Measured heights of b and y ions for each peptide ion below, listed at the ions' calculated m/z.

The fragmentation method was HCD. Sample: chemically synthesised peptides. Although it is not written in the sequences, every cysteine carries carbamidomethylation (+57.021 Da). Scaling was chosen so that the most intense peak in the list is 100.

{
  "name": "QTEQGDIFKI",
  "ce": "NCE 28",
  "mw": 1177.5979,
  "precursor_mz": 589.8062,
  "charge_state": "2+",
  "peak_mz": [132.10, 230.11, 260.20, 359.16, 407.27, 520.35, 524.26, 635.38, 692.40, 772.35, 820.46, 919.42, 949.50, 1047.51, 1050.55],
  "h": [30, 21, 100, 14, 46, 14, 38, 11, 81, 10, 35, 11, 56, 10, 21],
  "ann": ["y1", "b2", "y2", "b3", "y3", "y4", "b9²⁺", "y5", "y6", "b7", "y7", "b8", "y8", "b9", "y9"]
}

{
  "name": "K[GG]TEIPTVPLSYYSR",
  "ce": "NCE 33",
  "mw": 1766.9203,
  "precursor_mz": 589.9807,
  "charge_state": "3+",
  "peak_mz": [175.12, 262.15, 342.19, 344.19, 392.71, 425.21, 443.23, 473.24, 586.32, 588.28, 675.31, 784.42, 788.39, 883.49, 885.45, 984.51],
  "h": [4, 2, 1, 2, 1, 6, 37, 7, 33, 12, 72, 24, 31, 27, 100, 2],
  "ann": ["y1", "y2", "b5²⁺", "b2", "b6²⁺", "y3", "y7²⁺", "b3", "b4", "y4", "y5", "b6", "y6", "b7", "y7", "y8"]
}

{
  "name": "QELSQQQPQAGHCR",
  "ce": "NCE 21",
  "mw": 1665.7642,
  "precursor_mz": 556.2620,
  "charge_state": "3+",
  "peak_mz": [258.11, 371.19, 413.19, 477.22, 529.23, 541.25, 600.27, 605.28, 648.80, 705.34, 825.38],
  "h": [20, 7, 93, 27, 7, 73, 13, 40, 100, 67, 40],
  "ann": ["b2", "b3", "y7²⁺", "y8²⁺", "y4", "y9²⁺", "y5", "y10²⁺", "y11²⁺", "y12²⁺", "y7"]
}

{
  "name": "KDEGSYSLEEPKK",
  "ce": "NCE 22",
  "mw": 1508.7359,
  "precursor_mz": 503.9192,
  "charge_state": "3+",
  "peak_mz": [147.11, 315.68, 372.22, 372.26, 384.16, 415.73, 497.27, 501.30, 505.23, 517.23, 569.29, 630.35, 633.81, 680.29, 691.33, 743.43, 767.32, 830.46, 880.40, 1009.45],
  "h": [14, 15, 14, 20, 19, 21, 8, 26, 9, 25, 9, 100, 21, 32, 65, 33, 49, 29, 21, 7],
  "ann": ["y1", "y5²⁺", "y6²⁺", "y3", "b7²⁺", "y7²⁺", "y8²⁺", "y4", "b9²⁺", "b5", "y10²⁺", "y5", "y11²⁺", "b6", "y12²⁺", "y6", "b7", "y7", "b8", "b9"]
}

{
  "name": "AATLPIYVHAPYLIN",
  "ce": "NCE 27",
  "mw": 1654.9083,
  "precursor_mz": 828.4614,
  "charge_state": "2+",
  "peak_mz": [133.06, 143.08, 244.13, 246.14, 357.21, 359.23, 454.27, 567.35, 619.34, 649.35, 650.36, 690.38, 705.89, 706.90, 762.43, 827.44, 926.51, 966.54, 1037.58, 1089.57, 1202.66, 1297.69, 1299.71, 1410.78, 1412.79, 1523.86],
  "h": [18, 7, 95, 28, 20, 3, 4, 2, 12, 7, 17, 7, 5, 3, 2, 10, 6, 4, 11, 10, 5, 9, 100, 19, 2, 3],
  "ann": ["y1", "b2", "b3", "y2", "b4", "y3", "b5", "b6", "y5", "b12²⁺", "y11²⁺", "y6", "b13²⁺", "y12²⁺", "b14²⁺", "y7", "y8", "b9", "b10", "y9", "y10", "b12", "y11", "b13", "y12", "b14"]
}

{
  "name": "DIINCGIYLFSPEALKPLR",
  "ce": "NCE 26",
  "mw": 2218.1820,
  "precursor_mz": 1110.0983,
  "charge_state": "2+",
  "peak_mz": [175.12, 229.12, 385.26, 673.30, 786.38, 882.48, 923.57, 939.50, 949.44, 996.04, 1010.60, 1052.58, 1062.53, 1157.67, 1209.60, 1270.75, 1433.82],
  "h": [40, 40, 80, 40, 40, 40, 60, 80, 40, 60, 100, 40, 40, 100, 20, 60, 40],
  "ann": ["y1", "b2", "y3", "b6", "b7", "y15²⁺", "y8", "y16²⁺", "b8", "y17²⁺", "y9", "y18²⁺", "b9", "y10", "b10", "y11", "y12"]
}

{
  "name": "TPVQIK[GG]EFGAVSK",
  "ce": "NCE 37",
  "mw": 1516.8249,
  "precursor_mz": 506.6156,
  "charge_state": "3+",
  "peak_mz": [147.11, 199.11, 234.14, 298.18, 304.67, 333.21, 391.23, 404.25, 426.23, 461.27, 490.26, 539.32, 546.81, 593.32, 608.34, 660.37, 686.37, 737.38, 781.46, 910.50, 979.52, 1092.60, 1220.66],
  "h": [30, 31, 100, 23, 3, 35, 1, 18, 63, 89, 4, 34, 3, 1, 71, 1, 1, 47, 2, 1, 10, 4, 1],
  "ann": ["y1", "b2", "y2", "b3", "y6²⁺", "y3", "b6²⁺", "y4", "b4", "y5", "y8²⁺", "b5", "y9²⁺", "b10²⁺", "y6", "y11²⁺", "b12²⁺", "y7", "b6", "b7", "y8", "y9", "y10"]
}

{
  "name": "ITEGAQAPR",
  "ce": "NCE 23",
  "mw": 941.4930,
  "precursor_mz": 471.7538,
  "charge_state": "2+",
  "peak_mz": [215.14, 272.17, 343.21, 344.18, 364.69, 401.20, 415.21, 471.27, 542.30, 599.33, 671.34, 728.37, 829.42],
  "h": [47, 12, 15, 3, 15, 2, 28, 23, 9, 49, 3, 100, 36],
  "ann": ["b2", "y2", "y3", "b3", "y7²⁺", "b4", "y8²⁺", "y4", "y5", "y6", "b7", "y7", "y8"]
}